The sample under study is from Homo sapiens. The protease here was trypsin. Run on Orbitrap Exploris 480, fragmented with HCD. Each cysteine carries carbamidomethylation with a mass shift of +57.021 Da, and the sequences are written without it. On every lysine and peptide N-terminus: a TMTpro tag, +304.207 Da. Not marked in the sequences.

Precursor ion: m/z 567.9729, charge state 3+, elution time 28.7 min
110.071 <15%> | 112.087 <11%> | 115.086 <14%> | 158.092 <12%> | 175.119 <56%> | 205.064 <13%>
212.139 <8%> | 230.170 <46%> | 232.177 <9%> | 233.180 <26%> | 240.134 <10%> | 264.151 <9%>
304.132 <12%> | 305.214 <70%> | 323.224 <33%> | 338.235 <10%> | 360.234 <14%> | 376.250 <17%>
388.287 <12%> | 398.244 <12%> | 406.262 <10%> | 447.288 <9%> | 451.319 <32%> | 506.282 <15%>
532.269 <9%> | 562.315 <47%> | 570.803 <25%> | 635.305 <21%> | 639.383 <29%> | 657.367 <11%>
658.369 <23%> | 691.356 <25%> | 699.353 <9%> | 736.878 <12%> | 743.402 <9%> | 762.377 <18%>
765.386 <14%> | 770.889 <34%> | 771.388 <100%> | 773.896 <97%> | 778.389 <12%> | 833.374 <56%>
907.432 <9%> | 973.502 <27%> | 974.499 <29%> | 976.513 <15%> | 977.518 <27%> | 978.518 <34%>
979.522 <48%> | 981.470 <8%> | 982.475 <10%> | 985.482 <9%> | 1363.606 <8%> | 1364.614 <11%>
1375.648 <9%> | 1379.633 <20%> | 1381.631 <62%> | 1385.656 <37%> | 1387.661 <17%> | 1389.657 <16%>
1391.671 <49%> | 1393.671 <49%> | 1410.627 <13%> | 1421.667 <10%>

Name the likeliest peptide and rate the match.
AADESERGMK (prob. 99%)

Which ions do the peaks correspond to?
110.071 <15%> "?" | 112.087 <11%> "imm R-NH3" | 115.086 <14%> "?" | 158.092 <12%> "?" | 175.119 <56%> "?" | 205.064 <13%> "?"
212.139 <8%> "?" | 230.170 <46%> "?" | 232.177 <9%> "?" | 233.180 <26%> "?" | 240.134 <10%> "?" | 264.151 <9%> "?"
304.132 <12%> "?" | 305.214 <70%> "intact tag" | 323.224 <33%> "?" | 338.235 <10%> "?" | 360.234 <14%> "?" | 376.250 <17%> "b1"
388.287 <12%> "?" | 398.244 <12%> "y4^2+" | 406.262 <10%> "?" | 447.288 <9%> "b2" | 451.319 <32%> "y1" | 506.282 <15%> "y6^2+"
532.269 <9%> "b7^2+" | 562.315 <47%> "b3" | 570.803 <25%> "y7^2+" | 635.305 <21%> "?" | 639.383 <29%> "y3" | 657.367 <11%> "?"
658.369 <23%> "?" | 691.356 <25%> "b4" | 699.353 <9%> "?" | 736.878 <12%> "?" | 743.402 <9%> "?" | 762.377 <18%> "?"
765.386 <14%> "?" | 770.889 <34%> "?" | 771.388 <100%> "?" | 773.896 <97%> "?" | 778.389 <12%> "b5" | 833.374 <56%> "?"
907.432 <9%> "b6" | 973.502 <27%> "?" | 974.499 <29%> "?" | 976.513 <15%> "?" | 977.518 <27%> "?" | 978.518 <34%> "?"
979.522 <48%> "?" | 981.470 <8%> "?" | 982.475 <10%> "?" | 985.482 <9%> "?" | 1363.606 <8%> "?" | 1364.614 <11%> "?"
1375.648 <9%> "?" | 1379.633 <20%> "?" | 1381.631 <62%> "?" | 1385.656 <37%> "?" | 1387.661 <17%> "?" | 1389.657 <16%> "?"
1391.671 <49%> "?" | 1393.671 <49%> "?" | 1410.627 <13%> "?" | 1421.667 <10%> "?"

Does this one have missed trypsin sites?
1, on the C-terminal side of R7.

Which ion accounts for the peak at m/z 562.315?
m/z 562.315 is labelled b3, which refers to the first 3 residues (AAD), charge 1+.

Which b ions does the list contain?
b1, b2, b3, b4, b5, b6 and b7.

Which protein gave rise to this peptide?
Tropomyosin beta chain (TPM2, P07951), residues 119 to 128; it is shared, with other genes numbering 3.